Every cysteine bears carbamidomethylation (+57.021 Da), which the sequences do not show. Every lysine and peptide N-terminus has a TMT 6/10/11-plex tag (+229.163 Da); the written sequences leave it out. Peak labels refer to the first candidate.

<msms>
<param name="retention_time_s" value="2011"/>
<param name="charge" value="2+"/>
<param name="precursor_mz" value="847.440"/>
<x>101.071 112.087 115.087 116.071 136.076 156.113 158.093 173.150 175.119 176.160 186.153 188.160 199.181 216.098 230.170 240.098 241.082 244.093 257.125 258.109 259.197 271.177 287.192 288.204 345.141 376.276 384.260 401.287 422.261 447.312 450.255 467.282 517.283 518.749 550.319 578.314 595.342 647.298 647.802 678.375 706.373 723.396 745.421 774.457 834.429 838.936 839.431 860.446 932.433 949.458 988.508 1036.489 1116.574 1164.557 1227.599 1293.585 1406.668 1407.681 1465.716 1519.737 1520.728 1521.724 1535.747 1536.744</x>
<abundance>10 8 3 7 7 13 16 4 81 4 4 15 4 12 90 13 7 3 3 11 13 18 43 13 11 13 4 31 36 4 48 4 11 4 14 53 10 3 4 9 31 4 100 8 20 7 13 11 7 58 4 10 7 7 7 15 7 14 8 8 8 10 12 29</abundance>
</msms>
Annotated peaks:
175.119 y1
288.204 y2
401.287 y3
745.421 y6
860.446 y7
988.508 y8
1116.574 y9
1407.681 y11
287.192 b1
450.255 b2
578.314 b3
706.373 b4
834.429 b5
949.458 b6
1036.489 b7
1164.557 b8
1293.585 b9
1406.668 b10
158.093 y1-NH3
271.177 y2-NH3
384.260 y3-NH3
1227.599 y10-NH3
932.433 b6-NH3
259.197 a1
422.261 a2
550.319 a3
678.375 a4
216.098 internal-SQ
240.098 internal-QE-H2O
244.093 internal-QD
257.125 internal-QQ
258.109 internal-QE
345.141 internal-SQE
101.071 immonium Q
112.087 immonium R-NH3
136.076 immonium Y
230.170 whole tag
Candidate: GYQQQDSQELLR 0.99
Molecular formula: C69[13C]4H117N20[15N]O25; Calculated monoisotopic mass: 1692.8634 Da; Intensity explained: 79%; Source protein: Ubiquitin carboxyl-terminal hydrolase 16 (Usp16, Q99LG0); Residues: 293-304; Taxon: Mus musculus; Residues the ladder does not order: none

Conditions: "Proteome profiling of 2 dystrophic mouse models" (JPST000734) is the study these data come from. The biological material was derived from Mus musculus. Conditions of this sample: strain: C57BL/6 background; material: tibialis anterior muscle; health: mixed: healthy and Duchenne muscular dystrophy models; time: 16 weeks of age; multiplexed genotypes: wild type, mdx, mdx52 (3 mice each); fraction: IEF fraction 37. Proteolysis was carried out with trypsin. MS instrument: Q Exactive | fragmentation: HCD.